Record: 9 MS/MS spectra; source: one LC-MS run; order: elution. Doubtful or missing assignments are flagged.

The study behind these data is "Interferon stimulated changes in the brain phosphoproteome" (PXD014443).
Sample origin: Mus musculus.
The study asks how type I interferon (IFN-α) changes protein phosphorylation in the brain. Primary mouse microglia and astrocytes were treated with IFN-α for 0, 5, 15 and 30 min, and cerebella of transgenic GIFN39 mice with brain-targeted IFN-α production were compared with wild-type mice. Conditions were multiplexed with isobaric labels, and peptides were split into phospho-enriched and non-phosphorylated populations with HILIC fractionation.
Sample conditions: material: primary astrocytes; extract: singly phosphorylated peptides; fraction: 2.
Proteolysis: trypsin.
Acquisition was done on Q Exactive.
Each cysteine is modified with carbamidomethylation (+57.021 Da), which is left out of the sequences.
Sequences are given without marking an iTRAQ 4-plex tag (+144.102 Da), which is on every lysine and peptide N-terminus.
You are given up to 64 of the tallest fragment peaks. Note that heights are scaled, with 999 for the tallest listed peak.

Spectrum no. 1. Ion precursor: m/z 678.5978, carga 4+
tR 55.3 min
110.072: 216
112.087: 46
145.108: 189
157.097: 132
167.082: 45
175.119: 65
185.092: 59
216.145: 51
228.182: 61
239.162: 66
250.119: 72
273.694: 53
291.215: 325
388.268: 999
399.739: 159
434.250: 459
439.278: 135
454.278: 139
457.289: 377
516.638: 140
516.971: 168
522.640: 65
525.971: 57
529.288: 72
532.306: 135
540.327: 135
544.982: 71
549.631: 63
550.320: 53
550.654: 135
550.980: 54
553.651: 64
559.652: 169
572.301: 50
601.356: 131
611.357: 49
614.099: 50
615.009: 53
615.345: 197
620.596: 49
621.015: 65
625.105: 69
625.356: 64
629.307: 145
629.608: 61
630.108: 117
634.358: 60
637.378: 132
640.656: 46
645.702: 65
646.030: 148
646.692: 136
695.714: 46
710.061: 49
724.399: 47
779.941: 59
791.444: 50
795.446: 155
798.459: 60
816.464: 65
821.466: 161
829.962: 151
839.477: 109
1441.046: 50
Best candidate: AQGQIRS[Phospho]PTKTHTPSPTS[Phospho]PK
Conf.: 65%
Not ruled out: AQGQIRSPTKTHT[Phospho]PSPTS[Phospho]PK (confidence 10%); AQGQIRS[Phospho]PTKTHTPS[Phospho]PTSPK (confidence 5%)
Same sequence; the site is what is uncertain.
Precursor neutral mass: 2710.362 Da
Ion assignments, assuming the first: 110.072 = Imm-H, 112.087 = Imm-R-NH3, 145.108 = intact tag, 216.145 = b1, 291.215 = y1, 388.268 = y2, 399.739 = b6++, 434.250 = b7-H3PO4++, 457.289 = y3-H3PO4, 529.288 = b4, 798.459 = b6, 839.477 = y7-H3PO4

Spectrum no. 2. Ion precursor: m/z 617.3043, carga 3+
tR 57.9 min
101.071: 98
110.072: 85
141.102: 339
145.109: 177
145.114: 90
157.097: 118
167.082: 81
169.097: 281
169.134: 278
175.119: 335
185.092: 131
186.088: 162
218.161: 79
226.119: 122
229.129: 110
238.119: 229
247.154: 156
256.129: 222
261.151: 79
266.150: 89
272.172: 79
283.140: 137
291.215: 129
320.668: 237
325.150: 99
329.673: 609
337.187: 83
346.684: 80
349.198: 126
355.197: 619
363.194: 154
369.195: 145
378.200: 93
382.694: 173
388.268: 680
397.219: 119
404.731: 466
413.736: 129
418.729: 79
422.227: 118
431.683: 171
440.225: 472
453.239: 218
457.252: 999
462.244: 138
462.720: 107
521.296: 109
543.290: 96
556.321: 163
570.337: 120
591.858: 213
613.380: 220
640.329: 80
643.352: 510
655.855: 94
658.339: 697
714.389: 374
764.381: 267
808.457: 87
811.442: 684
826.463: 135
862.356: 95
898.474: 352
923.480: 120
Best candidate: RNSSS[Phospho]PVSPASVPGQR
Conf.: 70%
Not ruled out: RNSS[Phospho]SPVSPASVPGQR (confidence 20%)
Same sequence; the site is what is uncertain.
Taxon: Mus musculus; Precursor neutral mass: 1848.891 Da
Ion assignments, assuming the first: 101.071 = Imm-Q, 145.109 = intact tag, 175.119 = y1, 229.129 = y4++, 238.119 = internal SPA-H2O, 256.129 = internal SPA, 283.140 = internal PGQ, 329.673 = b5-H3PO4++, 355.197 = internal VSPA, 378.200 = b6-H3PO4++, 397.219 = y8-H2O++, 440.225 = y4-NH3, 457.252 = y4, 556.321 = y5, 643.352 = y6, 658.339 = b5-H3PO4, 714.389 = y7, 811.442 = y8, 898.474 = y9

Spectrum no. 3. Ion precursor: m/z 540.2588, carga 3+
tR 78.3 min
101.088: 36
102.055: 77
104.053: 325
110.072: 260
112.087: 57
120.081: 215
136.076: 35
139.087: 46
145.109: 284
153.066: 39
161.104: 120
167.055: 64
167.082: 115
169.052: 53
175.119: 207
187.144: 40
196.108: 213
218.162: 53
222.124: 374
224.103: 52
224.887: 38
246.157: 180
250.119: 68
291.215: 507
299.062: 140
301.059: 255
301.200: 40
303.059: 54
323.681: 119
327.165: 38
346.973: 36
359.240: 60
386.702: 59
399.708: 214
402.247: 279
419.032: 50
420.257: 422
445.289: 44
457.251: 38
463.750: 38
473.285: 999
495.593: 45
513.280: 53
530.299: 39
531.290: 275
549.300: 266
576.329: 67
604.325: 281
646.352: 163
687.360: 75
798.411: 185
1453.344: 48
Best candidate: TLNMTTS[Phospho]PEEK
Conf.: 60%
Not ruled out: TLNMT[Phospho]TSPEEK (confidence 25%); TLNMTT[Phospho]SPEEK (confidence 10%)
Same sequence; the site is what is uncertain.
Taxon: Mus musculus; Precursor neutral mass: 1617.755 Da
Ion assignments, assuming the first: 102.055 = Imm-E, 104.053 = Imm-M, 145.109 = intact tag, 218.162 = a1, 246.157 = b1, 291.215 = y1, 323.681 = y4++, 359.240 = b2, 402.247 = y2-H2O, 420.257 = y2, 445.289 = a3, 473.285 = b3, 531.290 = y3-H2O, 549.300 = y3, 576.329 = a4, 604.325 = b4, 646.352 = y4, 687.360 = b5-H2O

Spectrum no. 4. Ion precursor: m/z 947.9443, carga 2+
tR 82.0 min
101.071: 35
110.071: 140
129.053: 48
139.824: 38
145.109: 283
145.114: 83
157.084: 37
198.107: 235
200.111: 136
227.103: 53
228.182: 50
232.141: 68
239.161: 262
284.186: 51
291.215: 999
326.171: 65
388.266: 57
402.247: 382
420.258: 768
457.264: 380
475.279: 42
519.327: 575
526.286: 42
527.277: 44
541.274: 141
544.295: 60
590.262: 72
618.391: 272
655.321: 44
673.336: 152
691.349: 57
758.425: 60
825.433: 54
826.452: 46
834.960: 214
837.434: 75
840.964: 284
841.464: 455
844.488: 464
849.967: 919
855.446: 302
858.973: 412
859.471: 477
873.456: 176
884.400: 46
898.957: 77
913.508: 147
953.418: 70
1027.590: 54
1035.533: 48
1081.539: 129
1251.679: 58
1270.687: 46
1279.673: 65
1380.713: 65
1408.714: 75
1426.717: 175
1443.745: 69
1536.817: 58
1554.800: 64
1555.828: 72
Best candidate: RSS[Phospho]SELS[Phospho]PEVVEK
Conf.: 50%
Not ruled out: RSSS[Phospho]ELS[Phospho]PEVVEK (confidence 25%); RS[Phospho]SSELS[Phospho]PEVVEK (confidence 20%)
Same sequence; the site is what is uncertain.
Taxon: Mus musculus; Precursor neutral mass: 1893.874 Da
Ion assignments, assuming the first: 145.109 = intact tag, 227.103 = internal PE, 291.215 = y1, 326.171 = internal PEV, 402.247 = y2-H2O, 420.258 = y2, 457.264 = b3-H3PO4, 519.327 = y3, 544.295 = b4-H3PO4, 590.262 = b9-H3PO4++, 618.391 = y4, 673.336 = b5-H3PO4, 844.488 = y6, 884.400 = b6, 898.957 = precursor-H3PO4++, 913.508 = y7-H3PO4, 953.418 = b7-H3PO4

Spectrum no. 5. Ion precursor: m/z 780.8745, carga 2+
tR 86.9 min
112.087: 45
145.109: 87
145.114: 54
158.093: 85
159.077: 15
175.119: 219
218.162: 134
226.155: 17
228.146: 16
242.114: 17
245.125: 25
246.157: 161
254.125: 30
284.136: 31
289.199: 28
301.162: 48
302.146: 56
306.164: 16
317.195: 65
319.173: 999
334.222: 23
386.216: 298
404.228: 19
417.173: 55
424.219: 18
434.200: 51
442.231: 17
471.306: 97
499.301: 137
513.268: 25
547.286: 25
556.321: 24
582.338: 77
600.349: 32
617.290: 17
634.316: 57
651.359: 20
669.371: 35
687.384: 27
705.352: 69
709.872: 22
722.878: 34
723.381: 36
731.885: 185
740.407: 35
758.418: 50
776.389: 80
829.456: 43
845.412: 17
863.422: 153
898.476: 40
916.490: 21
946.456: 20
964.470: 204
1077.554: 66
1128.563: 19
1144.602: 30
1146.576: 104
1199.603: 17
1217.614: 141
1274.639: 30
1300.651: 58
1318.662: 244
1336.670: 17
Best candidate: TAS[Phospho]LTSAASIDGSR
Conf.: 99%
Mods: phosphorylation on S3; Bond coverage: 12 of 13; Taxon: Mus musculus; Precursor neutral mass: 1559.734 Da
Ion assignments: 112.087 = Imm-R-NH3, 145.109 = intact tag, 158.093 = y1-NH3, 159.077 = internal SA, 175.119 = y1, 218.162 = a1, 245.125 = y2-NH3, 246.157 = b1, 289.199 = a2, 301.162 = y3-H2O, 302.146 = y3-NH3, 317.195 = b2, 319.173 = y3, 386.216 = b3-H3PO4, 417.173 = y4-NH3, 434.200 = y4, 499.301 = b4-H3PO4, 547.286 = y5, 600.349 = b5-H3PO4, 617.290 = y6-NH3, 634.316 = y6, 687.384 = b6-H3PO4, 705.352 = y7, 731.885 = precursor-H3PO4++, 758.418 = b7-H3PO4, 776.389 = y8, 829.456 = b8-H3PO4, 845.412 = y9-H2O, 863.422 = y9, 916.490 = b9-H3PO4, 946.456 = y10-H2O, 964.470 = y10, 1077.554 = y11, 1144.602 = b11-H3PO4, 1146.576 = y12-H3PO4, 1217.614 = y13-H3PO4

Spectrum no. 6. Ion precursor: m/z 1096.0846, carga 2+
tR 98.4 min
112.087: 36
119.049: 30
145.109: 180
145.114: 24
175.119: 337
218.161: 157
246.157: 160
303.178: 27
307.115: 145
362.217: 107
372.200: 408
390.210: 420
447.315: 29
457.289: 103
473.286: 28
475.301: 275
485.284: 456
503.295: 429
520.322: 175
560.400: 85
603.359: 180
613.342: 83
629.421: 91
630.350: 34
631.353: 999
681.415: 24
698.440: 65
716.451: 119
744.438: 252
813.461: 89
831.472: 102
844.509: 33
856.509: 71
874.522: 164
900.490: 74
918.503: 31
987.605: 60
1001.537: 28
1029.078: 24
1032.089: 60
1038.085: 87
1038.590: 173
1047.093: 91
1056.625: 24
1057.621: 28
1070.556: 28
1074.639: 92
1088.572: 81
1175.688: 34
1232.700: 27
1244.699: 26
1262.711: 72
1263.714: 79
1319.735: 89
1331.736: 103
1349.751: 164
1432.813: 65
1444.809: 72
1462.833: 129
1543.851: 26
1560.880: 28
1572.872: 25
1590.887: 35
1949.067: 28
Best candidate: TGSLQLSSTSIGTSS[Phospho]LKR
Conf.: 90%
Not ruled out: TGSLQLSSTSIGTS[Phospho]SLKR (confidence 10%)
Same sequence; the site is what is uncertain.
Mods: phosphorylation on S15; Bond coverage: 11 of 17; Taxon: Mus musculus; Precursor neutral mass: 2190.155 Da
Ion assignments, assuming the first: 112.087 = Imm-R-NH3, 145.109 = intact tag, 175.119 = y1, 218.161 = a1, 246.157 = b1, 303.178 = b2, 362.217 = a3, 372.200 = b3-H2O, 390.210 = b3, 447.315 = y2, 475.301 = a4, 485.284 = b4-H2O, 503.295 = b4, 560.400 = y3, 603.359 = a5, 613.342 = b5-H2O, 629.421 = y4-H3PO4, 631.353 = b5, 716.451 = y5-H3PO4, 744.438 = b6, 813.461 = b7-H2O, 831.472 = b7, 874.522 = y7-H3PO4, 900.490 = b8-H2O, 918.503 = b8, 987.605 = y8-H3PO4, 1001.537 = b9-H2O, 1047.093 = precursor-H3PO4++, 1074.639 = y9-H3PO4, 1088.572 = b10-H2O, 1175.688 = y10-H3PO4, 1262.711 = y11-H3PO4, 1263.714 = y11-H3PO4 iso1, 1349.751 = y12-H3PO4, 1462.833 = y13-H3PO4, 1590.887 = y14-H3PO4

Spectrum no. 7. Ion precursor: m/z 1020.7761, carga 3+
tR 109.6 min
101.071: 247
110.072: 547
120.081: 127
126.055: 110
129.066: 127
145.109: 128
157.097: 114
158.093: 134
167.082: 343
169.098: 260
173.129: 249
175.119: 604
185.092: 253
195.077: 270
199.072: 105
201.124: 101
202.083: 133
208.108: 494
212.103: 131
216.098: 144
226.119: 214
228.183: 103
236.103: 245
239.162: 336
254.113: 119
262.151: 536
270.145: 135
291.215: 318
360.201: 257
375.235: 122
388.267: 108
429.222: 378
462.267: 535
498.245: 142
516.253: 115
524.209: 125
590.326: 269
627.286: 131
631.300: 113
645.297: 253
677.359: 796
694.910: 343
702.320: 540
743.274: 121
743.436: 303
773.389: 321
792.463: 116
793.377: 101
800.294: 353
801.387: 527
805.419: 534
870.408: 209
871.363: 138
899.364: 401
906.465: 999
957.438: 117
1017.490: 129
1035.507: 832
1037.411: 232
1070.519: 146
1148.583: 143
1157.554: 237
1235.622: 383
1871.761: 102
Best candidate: SQS[Phospho]SEGVSSLSSS[Phospho]PSNSLETQSQSLSR
Conf.: 20%
Not ruled out: SQS[Phospho]SEGVSS[Phospho]LSSSPSNSLETQSQSLSR (confidence 20%); SQS[Phospho]SEGVS[Phospho]SLSSSPSNSLETQSQSLSR (confidence 10%); SQS[Phospho]SEGVSSLS[Phospho]SSPSNSLETQSQSLSR (confidence 10%)
Same sequence; the site is what is uncertain.
Precursor neutral mass: 3059.306 Da
Ion assignments, assuming the first: 101.071 = Imm-Q, 145.109 = intact tag, 157.097 = internal GV, 158.093 = y1-NH3, 167.082 = internal PS-H2O, 173.129 = internal SL-CO, 175.119 = y1, 185.092 = internal PS, 201.124 = internal SL, 202.083 = internal SN, 216.098 = internal QS, 262.151 = y2, 360.201 = b2, 375.235 = y3, 429.222 = b3-H3PO4, 462.267 = y4, 516.253 = b4-H3PO4, 590.326 = y5, 645.297 = b5-H3PO4, 677.359 = y6, 702.320 = b6-H3PO4, 743.274 = b5, 800.294 = b6, 801.387 = b7-H3PO4, 805.419 = y7, 871.363 = a7, 899.364 = b7, 906.465 = y8, 1017.490 = y9-H2O, 1035.507 = y9, 1148.583 = y10, 1235.622 = y11

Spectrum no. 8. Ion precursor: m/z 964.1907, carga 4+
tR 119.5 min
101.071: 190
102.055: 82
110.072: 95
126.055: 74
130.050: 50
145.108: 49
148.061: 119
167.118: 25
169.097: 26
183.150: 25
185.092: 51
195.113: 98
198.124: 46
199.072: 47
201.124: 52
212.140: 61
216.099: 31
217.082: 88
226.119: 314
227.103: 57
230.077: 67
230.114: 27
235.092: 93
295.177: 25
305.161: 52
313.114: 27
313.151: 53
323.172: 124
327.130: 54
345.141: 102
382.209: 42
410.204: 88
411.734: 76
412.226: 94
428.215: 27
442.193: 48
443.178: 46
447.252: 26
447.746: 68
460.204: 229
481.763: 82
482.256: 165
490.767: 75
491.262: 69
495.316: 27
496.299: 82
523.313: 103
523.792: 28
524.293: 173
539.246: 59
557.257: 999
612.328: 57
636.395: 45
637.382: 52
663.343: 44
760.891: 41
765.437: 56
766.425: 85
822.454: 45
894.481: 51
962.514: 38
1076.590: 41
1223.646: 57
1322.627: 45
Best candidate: QLHIEGASLELSDDDTESKTS[Phospho]DVNDTQPPQSE
Conf.: 25%
Not ruled out: QLHIEGASLELSDDDTES[Phospho]KTSDVNDTQPPQSE (confidence 20%); QLHIEGASLELS[Phospho]DDDTESKTSDVNDTQPPQSE (confidence 15%); QLHIEGASLELSDDDTESKT[Phospho]SDVNDTQPPQSE (confidence 10%)
Same sequence; the site is what is uncertain.
Precursor neutral mass: 3852.734 Da
Ion assignments, assuming the first: 101.071 = Imm-Q, 102.055 = Imm-E, 110.072 = Imm-H, 130.050 = y1-H2O, 145.108 = intact tag, 148.061 = y1, 167.118 = internal PP-CO, 195.113 = internal PP, 198.124 = internal QP-CO, 201.124 = internal SL, 216.099 = internal QS, 217.082 = y2-H2O, 226.119 = internal QP, 230.077 = internal ND, 230.114 = internal TQ, 235.092 = y2, 313.151 = internal PQS, 323.172 = internal QPP, 345.141 = y3-H2O, 410.204 = internal PPQS, 411.734 = b6++, 442.193 = y4-H2O, 443.178 = y4-NH3, 447.252 = b7++, 460.204 = y4, 481.763 = b8-H2O++, 482.256 = b8-NH3++, 490.767 = b8++, 495.316 = a3, 523.313 = b3, 539.246 = y5-H2O, 557.257 = y5, 636.395 = b4, 760.891 = b13-NH3++, 765.437 = b5, 822.454 = b6, 962.514 = b8-H2O, 1076.590 = b9-NH3

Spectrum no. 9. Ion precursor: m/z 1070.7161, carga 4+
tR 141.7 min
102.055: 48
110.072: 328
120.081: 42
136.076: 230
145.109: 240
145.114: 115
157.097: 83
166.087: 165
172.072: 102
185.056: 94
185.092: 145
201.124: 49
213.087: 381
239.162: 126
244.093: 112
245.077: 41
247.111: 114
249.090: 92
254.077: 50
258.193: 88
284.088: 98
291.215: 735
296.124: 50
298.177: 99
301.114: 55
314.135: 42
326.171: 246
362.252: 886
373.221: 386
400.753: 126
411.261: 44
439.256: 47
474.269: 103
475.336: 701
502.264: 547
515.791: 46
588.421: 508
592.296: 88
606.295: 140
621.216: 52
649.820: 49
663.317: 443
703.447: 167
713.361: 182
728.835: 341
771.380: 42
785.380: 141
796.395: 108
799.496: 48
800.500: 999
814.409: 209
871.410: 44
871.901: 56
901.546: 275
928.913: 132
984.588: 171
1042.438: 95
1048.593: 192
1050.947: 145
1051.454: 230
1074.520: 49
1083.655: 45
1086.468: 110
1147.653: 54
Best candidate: IDEPNTPYHNMIGDDEDAY[Phospho]SDSEGNEVM[Oxidation]TPDILAK
Conf.: 40%
Not ruled out: IDEPNTPYHNMIGDDEDAYSDS[Phospho]EGNEVM[Oxidation]TPDILAK (confidence 30%); IDEPNTPYHNMIGDDEDAYS[Phospho]DSEGNEVM[Oxidation]TPDILAK (confidence 25%)
Same sequence; the site is what is uncertain.
Precursor neutral mass: 4278.835 Da
Ion assignments, assuming the first: 102.055 = Imm-E, 110.072 = Imm-H, 136.076 = Imm-Y, 145.109 = intact tag, 172.072 = internal GN, 185.092 = internal PD-CO, 213.087 = internal PD, 244.093 = internal NE, 245.077 = internal DE, 247.111 = internal VM[Oxidation], 249.090 = internal M[Oxidation]T, 258.193 = b1, 291.215 = y1, 296.124 = internal TPD-H2O, 301.114 = internal EGN, 314.135 = internal TPD, 326.171 = internal PDI, 362.252 = y2, 373.221 = b2, 400.753 = y6++, 439.256 = internal PDIL, 474.269 = a3, 475.336 = y3, 502.264 = b3, 515.791 = y8-H2O++, 588.421 = y4, 606.295 = b9++, 663.317 = b10++, 703.447 = y5, 713.361 = b5, 728.835 = b11++, 785.380 = b12++, 796.395 = b6-H2O, 800.500 = y6, 814.409 = b6, 871.410 = b14++, 901.546 = y7, 928.913 = b15++, 984.588 = y8-CH4SO, 1042.438 = b17-NH3++, 1048.593 = y8, 1050.947 = b17++, 1051.454 = b17++ iso1, 1074.520 = b8, 1083.655 = y9-CH4SO, 1086.468 = b18++, 1147.653 = y9